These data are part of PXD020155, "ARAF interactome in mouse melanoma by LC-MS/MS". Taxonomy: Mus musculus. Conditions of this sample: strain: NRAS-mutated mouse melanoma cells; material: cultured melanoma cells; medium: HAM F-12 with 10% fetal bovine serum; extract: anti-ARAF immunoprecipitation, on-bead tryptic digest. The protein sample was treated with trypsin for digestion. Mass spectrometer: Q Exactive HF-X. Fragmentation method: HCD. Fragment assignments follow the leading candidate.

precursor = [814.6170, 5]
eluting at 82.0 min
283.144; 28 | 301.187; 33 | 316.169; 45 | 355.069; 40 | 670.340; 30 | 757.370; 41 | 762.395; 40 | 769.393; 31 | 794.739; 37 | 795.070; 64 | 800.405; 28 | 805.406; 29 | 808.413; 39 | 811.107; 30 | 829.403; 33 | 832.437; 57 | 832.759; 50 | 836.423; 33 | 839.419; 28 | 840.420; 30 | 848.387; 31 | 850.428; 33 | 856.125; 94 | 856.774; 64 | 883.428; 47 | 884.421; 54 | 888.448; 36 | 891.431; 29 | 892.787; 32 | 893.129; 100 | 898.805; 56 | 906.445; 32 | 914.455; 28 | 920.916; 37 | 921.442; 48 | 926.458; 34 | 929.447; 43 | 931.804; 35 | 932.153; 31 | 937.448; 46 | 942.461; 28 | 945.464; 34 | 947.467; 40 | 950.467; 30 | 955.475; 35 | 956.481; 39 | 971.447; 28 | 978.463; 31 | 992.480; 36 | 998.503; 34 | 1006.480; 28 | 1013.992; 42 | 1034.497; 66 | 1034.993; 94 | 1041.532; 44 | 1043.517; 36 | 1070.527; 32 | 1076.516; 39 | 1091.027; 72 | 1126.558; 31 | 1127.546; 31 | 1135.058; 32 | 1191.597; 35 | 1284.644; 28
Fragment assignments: 762.395 -> y13²⁺, 888.448 -> y15²⁺, 945.464 -> y16²⁺, 1013.992 -> y17²⁺, 1070.527 -> y18²⁺, 1135.058 -> y19²⁺, 1191.597 -> y20²⁺, 794.739 -> y20³⁺, 832.437 -> y21³⁺, 856.125 -> y22³⁺, 898.805 -> y23³⁺, 998.503 -> y26³⁺, 1041.532 -> y27³⁺, 316.169 -> b3, 848.387 -> b8, 947.467 -> b9, 1076.516 -> b10, 1126.558 -> y19-NH3²⁺, 929.447 -> b9-H2O, 795.070 -> y20³⁺+i
Suggested sequence: MALIQM(ox)GSVEEAVQALIELHNHDLGENHHLRVSFSK
Reliability: 0.90
Modified residues: oxidation on M6; Elemental formula: C176H282N52O55S2; Precursor error: +4.3 ppm; Explained intensity: 33%; Precursor neutral mass: 4068.049 Da; Order not fixed by the main ion series: M1-L3, I4-S8, E11-V13, H22-D23, L24-K36